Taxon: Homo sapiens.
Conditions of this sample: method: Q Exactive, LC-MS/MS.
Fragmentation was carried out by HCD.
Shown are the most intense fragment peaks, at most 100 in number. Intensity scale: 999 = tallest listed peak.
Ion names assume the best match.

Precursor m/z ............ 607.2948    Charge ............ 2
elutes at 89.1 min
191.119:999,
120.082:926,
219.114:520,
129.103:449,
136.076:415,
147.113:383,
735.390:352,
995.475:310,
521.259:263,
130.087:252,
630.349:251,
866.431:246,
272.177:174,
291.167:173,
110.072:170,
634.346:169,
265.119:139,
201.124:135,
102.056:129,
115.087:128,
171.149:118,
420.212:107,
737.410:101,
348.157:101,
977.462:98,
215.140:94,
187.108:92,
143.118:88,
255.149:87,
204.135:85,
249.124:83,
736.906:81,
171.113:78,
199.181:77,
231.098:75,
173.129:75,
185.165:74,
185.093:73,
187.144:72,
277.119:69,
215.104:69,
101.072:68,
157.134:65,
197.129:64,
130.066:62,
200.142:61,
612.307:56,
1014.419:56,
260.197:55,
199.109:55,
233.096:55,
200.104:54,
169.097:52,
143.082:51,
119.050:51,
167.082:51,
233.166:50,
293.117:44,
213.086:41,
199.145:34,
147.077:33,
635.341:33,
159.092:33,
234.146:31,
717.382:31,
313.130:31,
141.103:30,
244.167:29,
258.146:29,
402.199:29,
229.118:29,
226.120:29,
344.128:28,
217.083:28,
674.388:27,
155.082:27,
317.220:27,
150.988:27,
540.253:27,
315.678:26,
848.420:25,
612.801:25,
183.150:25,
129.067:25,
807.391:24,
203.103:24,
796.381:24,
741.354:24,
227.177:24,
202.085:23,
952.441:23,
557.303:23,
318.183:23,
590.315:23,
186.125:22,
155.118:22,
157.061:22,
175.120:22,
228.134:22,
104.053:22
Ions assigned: 147.113 y(1) +K, 234.146 y(2) +S, 291.167 y(3) +G, 420.212 y(4) +E, 521.259 y(5) +T, 634.346 y(6) +L, 735.390 y(7) +T, 866.431 y(8) +M, 995.475 y(9) +E, 219.114 b(2) +AF, 348.157 b(3) +E, 129.103 y(1)-H2O, 130.087 y(1)-NH3, 402.199 y(4)-H2O, 717.382 y(7)-H2O, 848.420 y(8)-H2O, 977.462 y(9)-H2O, 191.119 a(2), 187.144 int TL-CO, 197.129 int TL-H2O, 203.103 int TE-CO, 213.086 int TE-H2O, 215.140 int TL, 231.098 int TE, 233.096 int MT, 249.124 int FE-CO, 277.119 int FE, 102.056 immonium E, 104.053 immonium M, 120.082 immonium F
Likeliest peptide: AFEMTLTEGSK [confident, 99%]
PTMs: none | Calculated mass: 1212.5696 Da | Matched intensity: 59% | Bonds covered: 9 of 10 | Protein's organism: Homo sapiens